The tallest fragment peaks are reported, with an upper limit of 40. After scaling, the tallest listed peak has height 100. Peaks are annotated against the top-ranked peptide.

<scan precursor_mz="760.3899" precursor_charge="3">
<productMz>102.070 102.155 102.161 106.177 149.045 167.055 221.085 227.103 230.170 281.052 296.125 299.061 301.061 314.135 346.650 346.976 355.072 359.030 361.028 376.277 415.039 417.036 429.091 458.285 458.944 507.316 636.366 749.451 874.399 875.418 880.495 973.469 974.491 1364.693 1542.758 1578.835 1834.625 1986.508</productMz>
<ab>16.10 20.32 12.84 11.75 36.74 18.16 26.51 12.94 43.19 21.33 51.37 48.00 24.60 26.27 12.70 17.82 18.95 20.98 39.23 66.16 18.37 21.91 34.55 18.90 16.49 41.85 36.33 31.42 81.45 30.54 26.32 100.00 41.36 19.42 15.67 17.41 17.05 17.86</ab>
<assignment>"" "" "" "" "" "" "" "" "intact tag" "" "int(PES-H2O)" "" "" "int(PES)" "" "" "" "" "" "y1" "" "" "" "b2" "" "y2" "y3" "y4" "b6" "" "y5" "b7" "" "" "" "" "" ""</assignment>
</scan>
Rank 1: [+229.1629]-EVEGDDVPESIMLEMK[+229.1629]
Estimated confidence: 0.99
Modifications: a TMT 6/10/11-plex tag on the N-terminus and a TMT 6/10/11-plex tag on K16
Elemental formula: C92[13C]8H165N19[15N]2O34S2
Matched intensity: 46%
Backbone bonds with an ion: 8 of 15
Protein's organism: Rattus norvegicus
Observed mass: 2278.148 Da

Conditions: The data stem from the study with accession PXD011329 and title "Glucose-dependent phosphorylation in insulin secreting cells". The sample under study is from Rattus norvegicus. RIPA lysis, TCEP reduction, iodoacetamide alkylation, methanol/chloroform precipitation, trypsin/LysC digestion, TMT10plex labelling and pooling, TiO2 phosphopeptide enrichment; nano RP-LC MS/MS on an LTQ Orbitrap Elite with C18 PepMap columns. The sample: strain: INS-1E; material: cell lysate; medium: Krebs-Ringer bicarbonate HEPES buffer; multiplexed conditions: high glucose 16.7 mM and low glucose 2.5 mM at 5, 30 and 60 min. The peptides result from digestion with trypsin. The instrument used was LTQ Orbitrap Elite.